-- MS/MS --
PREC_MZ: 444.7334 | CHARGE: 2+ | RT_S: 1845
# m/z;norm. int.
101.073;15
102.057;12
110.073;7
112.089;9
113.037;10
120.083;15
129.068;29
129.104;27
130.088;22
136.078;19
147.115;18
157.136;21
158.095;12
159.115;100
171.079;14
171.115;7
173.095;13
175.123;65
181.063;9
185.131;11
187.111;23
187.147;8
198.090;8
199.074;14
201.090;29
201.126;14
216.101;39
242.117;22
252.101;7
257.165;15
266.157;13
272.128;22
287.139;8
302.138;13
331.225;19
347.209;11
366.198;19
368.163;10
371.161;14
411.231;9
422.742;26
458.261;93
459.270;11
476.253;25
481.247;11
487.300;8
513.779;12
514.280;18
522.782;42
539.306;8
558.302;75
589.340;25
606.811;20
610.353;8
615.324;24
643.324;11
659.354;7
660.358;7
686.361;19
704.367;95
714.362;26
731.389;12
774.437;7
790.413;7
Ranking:
1. TTFQYTK (0.85)
Modifications: none | Precursor error: +15.0 ppm | Backbone bonds with an ion: 3 of 6 | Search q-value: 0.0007 | Measured neutral mass: 887.452 Da | Stretches of unproven order: F3-Q4, Y5-T6
Peak annotations: {"Imm-F": 120.08, "y1-NH3": 130.09, "Imm-Y": 136.08, "y1": 147.12, "y3": 411.23, "y5": 686.36}

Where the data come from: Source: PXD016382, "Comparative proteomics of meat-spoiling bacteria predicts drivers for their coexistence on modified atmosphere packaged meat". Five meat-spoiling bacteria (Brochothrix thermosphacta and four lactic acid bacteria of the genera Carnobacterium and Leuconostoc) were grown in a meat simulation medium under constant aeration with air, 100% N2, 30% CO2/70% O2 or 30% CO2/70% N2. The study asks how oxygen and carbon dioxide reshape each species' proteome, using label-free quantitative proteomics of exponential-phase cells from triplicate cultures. Recorded for this sample: material: bacterial cells; medium: meat simulation medium; time: exponential growth phase. Digestion: trypsin. MS/MS on Q Exactive HF-X, fragmentation by HCD.